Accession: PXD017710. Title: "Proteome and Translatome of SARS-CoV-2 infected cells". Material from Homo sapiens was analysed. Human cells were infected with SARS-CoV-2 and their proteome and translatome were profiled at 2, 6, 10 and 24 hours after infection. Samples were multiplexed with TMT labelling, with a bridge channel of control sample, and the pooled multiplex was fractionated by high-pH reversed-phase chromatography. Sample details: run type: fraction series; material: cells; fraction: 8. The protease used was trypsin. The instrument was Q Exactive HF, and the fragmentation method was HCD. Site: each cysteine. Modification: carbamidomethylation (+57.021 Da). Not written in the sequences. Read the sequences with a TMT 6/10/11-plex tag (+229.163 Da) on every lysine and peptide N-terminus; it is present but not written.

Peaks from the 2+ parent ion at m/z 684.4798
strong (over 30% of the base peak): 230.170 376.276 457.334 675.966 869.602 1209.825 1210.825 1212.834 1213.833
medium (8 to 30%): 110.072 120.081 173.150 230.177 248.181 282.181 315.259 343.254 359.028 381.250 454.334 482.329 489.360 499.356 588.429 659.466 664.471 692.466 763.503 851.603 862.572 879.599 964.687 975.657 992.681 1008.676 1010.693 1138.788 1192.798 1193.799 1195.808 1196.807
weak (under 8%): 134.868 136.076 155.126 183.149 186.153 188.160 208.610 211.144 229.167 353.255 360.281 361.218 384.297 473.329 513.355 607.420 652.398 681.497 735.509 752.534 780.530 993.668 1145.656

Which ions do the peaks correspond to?
376.276 y1 +K | 489.360 y2 +I | 588.429 y3 +V | 659.466 y4 +A | 869.602 y6 +PI | 513.355 y7^2 +R | 343.254 b1 +L | 499.356 b2 +R | 780.530 b5 +PIA | 879.599 b6 +V | 992.681 b7 +I | 1008.676 y7-NH3 | 482.329 b2-NH3 | 692.466 b4-NH3 | 763.503 b5-NH3 | 862.572 b6-NH3 | 975.657 b7-NH3 | 315.259 a1 | 752.534 a5 | 851.603 a6 | 964.687 a7 | 675.966 precursor-NH3^2 | 282.181 int PIA | 381.250 int PIAV | 230.170 cleaved tag

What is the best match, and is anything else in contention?
LRPIAVIK
Conf.: 0.99